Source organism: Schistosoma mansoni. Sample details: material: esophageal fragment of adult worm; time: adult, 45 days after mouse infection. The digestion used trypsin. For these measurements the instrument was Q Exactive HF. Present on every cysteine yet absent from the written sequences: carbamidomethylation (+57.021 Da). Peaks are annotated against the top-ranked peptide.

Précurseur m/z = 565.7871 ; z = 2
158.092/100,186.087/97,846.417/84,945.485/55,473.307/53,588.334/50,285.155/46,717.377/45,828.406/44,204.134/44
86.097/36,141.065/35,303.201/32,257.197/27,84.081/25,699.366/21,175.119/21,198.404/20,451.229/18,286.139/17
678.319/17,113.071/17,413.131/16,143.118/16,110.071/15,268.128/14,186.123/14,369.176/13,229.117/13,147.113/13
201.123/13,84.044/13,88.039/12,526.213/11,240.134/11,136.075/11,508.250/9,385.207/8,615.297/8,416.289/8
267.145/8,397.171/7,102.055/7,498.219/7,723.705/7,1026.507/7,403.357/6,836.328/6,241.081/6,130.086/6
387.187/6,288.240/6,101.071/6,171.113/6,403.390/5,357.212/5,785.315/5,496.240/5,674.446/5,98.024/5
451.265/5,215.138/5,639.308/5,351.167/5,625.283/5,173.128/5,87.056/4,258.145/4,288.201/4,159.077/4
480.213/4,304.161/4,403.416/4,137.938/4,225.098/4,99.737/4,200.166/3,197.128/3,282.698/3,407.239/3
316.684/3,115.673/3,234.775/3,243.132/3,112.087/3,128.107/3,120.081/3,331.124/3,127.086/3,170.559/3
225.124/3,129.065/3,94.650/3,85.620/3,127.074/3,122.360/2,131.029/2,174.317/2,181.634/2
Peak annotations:
imm E-18	84.044
imm K-17	84.081
imm L/I	86.097
a1	87.056
imm E	102.055
y1-17	130.086
internal AV-28	143.118
y1	147.113
a2	158.092
internal AV	171.113
b2	186.087
y2-18	186.123
internal VE-28	201.123
y2	204.134
internal VE	229.117
b3-18	267.145
b3-17	268.128
b3	285.155
internal N(+0.98)GL	286.139
y3	303.201
internal N(+0.98)GLV	385.207
b4-17	397.171
y4	416.289
y5	473.307
b5-17	526.213
y6	588.334
y7-18	699.366
y7	717.377
y8-18	828.406
y8	846.417
y9	945.485
Peptide: NAVEEN(+0.98)GLVGK 0.99
PTMs: deamidation on N6
Theoretical neutral mass: 1129.5615 Da
Cleavages seen: 9 of 10
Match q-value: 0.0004
Protein match: Lipase maturation factor (A0A3Q0KDM3)
Taxon: Schistosoma mansoni